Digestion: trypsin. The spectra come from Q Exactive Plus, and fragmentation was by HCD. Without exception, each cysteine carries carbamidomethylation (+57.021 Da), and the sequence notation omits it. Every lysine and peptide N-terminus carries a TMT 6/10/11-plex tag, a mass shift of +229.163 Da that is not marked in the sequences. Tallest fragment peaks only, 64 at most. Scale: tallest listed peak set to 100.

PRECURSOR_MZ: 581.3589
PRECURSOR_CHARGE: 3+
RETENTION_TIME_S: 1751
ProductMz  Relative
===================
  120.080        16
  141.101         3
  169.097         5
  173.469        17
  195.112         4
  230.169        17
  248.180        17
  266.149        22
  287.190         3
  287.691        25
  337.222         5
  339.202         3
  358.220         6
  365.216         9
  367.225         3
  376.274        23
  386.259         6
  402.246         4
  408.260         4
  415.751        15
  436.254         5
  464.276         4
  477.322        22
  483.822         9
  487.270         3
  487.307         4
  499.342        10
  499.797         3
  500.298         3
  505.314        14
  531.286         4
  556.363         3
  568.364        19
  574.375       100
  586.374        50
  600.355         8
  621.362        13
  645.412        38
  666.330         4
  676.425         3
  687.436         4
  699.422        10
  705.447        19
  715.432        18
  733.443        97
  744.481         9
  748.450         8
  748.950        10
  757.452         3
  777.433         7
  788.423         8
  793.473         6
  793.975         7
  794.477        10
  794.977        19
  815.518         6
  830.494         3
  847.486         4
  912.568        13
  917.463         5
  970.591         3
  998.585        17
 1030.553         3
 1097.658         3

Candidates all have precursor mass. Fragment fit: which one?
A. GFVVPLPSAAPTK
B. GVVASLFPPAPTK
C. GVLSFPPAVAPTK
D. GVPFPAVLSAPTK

(C)
b and y ions that find a matching peak: 8 for A, 9 for B, 18 for C and 8 for D.

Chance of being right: 0.99
Peak annotations: 574.375 (y3); 733.443 (b5); 586.374 (b4); 645.412 (y4); 287.691 (y3^2+); 376.274 (y1); 477.322 (y2); 266.149 (internal PPA); 705.447 (a5); 568.364 (b4-H2O); 715.432 (b5-H2O); 998.585 (b8); 230.169 (whole tag); 120.080 (immonium F); 505.314 (y8^2+); 912.568 (y7); 499.342 (b3); 365.216 (internal PPAV); 744.481 (y5); 815.518 (y6); 386.259 (b2); 436.254 (internal PPAVA); 169.097 (internal PA); 408.260 (y6^2+); 195.112 (internal PP); 970.591 (a8); 1097.658 (b9); 556.363 (y3-H2O); 339.202 (internal PAVA); 141.101 (internal PA-CO); 830.494 (b6); 287.190 (b1)